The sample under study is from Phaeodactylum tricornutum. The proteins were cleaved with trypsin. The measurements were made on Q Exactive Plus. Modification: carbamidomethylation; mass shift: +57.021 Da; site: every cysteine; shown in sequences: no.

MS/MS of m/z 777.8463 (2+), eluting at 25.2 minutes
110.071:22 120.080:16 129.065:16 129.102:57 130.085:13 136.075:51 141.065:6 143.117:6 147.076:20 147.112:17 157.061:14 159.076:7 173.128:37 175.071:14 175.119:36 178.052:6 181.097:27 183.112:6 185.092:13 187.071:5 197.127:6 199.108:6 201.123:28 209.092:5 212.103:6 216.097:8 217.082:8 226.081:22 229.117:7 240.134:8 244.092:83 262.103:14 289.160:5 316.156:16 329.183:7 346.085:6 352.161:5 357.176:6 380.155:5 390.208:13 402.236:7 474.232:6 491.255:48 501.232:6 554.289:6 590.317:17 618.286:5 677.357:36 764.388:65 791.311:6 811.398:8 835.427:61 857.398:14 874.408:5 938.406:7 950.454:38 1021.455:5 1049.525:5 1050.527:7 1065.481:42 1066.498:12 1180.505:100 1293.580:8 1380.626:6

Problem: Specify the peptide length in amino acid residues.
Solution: Its length is 15 residues.

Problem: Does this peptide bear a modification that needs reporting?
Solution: No reportable modification.

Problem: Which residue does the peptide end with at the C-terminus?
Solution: The residue is arginine (R).

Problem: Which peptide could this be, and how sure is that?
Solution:
1. SSSLDDDASSVTTNR, 99%

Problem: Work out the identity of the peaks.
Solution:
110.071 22 unassigned
120.080 16 unassigned
129.065 16 unassigned
129.102 57 unassigned
130.085 13 unassigned
136.075 51 unassigned
141.065 6 internal AS-18
143.117 6 unassigned
147.076 20 a2
147.112 17 unassigned
157.061 14 b2-18
159.076 7 internal AS
173.128 37 internal SL-28
175.071 14 b2
175.119 36 y1
178.052 6 unassigned
181.097 27 unassigned
183.112 6 internal SL-18
185.092 13 unassigned
187.071 5 internal DA
197.127 6 unassigned
199.108 6 unassigned
201.123 28 internal SL
209.092 5 unassigned
212.103 6 unassigned
216.097 8 internal TN
217.082 8 unassigned
226.081 22 unassigned
229.117 7 internal LD
240.134 8 unassigned
244.092 83 b3-18
262.103 14 b3
289.160 5 y2
316.156 16 unassigned
329.183 7 unassigned
346.085 6 internal DDD
352.161 5 unassigned
357.176 6 b4-18
380.155 5 unassigned
390.208 13 y3
402.236 7 unassigned
474.232 6 y4-17
491.255 48 y4
501.232 6 unassigned
554.289 6 unassigned
590.317 17 y5
618.286 5 unassigned
677.357 36 y6
764.388 65 y7
791.311 6 b8
811.398 8 unassigned
835.427 61 y8
857.398 14 unassigned
874.408 5 unassigned
938.406 7 unassigned
950.454 38 y9
1021.455 5 unassigned
1049.525 5 unassigned
1050.527 7 unassigned
1065.481 42 y10
1066.498 12 unassigned
1180.505 100 y11
1293.580 8 y12
1380.626 6 y13

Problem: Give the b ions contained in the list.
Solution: b2, b3 and b8.